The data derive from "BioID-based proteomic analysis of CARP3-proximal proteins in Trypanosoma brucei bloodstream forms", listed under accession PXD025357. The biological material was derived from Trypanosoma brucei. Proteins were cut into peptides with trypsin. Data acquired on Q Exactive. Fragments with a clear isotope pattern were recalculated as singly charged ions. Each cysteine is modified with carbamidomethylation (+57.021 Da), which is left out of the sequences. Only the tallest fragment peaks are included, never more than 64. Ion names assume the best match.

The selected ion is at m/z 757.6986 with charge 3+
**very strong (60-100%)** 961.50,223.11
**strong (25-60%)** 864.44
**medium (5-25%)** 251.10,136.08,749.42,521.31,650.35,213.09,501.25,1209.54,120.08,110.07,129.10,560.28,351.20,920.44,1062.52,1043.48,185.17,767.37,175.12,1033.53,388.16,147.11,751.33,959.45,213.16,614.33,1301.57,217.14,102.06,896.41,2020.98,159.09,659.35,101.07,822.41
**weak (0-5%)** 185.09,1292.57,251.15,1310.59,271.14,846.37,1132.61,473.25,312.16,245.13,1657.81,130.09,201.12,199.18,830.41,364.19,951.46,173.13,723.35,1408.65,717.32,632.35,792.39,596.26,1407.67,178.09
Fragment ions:
imm(E): 102.06
imm(H): 110.07
imm(F): 120.08
y1-H2O: 129.10
y1-NH3: 130.09
imm(Y): 136.08
y1: 147.11
internal LS-CO: 173.13
internal PD-CO: 185.09
internal LS: 201.12
internal PD: 213.09
a2: 223.11
b2: 251.10
internal HL: 251.15
internal PDV: 312.16
y3: 351.20
b3: 364.19
internal SYH: 388.16
internal LSYH: 501.25
y5: 521.31
y6-H2O: 632.35
y6: 650.35
a6: 723.35
y7: 749.42
b6: 751.33
y8: 864.44
b8: 951.46
y9: 961.50
b10: 1209.54
b11-H2O: 1292.57
b11: 1310.59
y15: 1657.81
y18: 2020.98
Suggested sequence: SYLSYHLSEETPDVEGLGFK
Confidence: 0.99
Bonds covered: 13 of 19
Protein: Zinc finger protein (Tb06.4F7.910, Q585W2)
Taxon: Trypanosoma brucei
Observed mass: 2270.074 Da
Order not fixed by the main ion series: S1-Y2, S4-Y5, L7-S8, G16-L17, G18-F19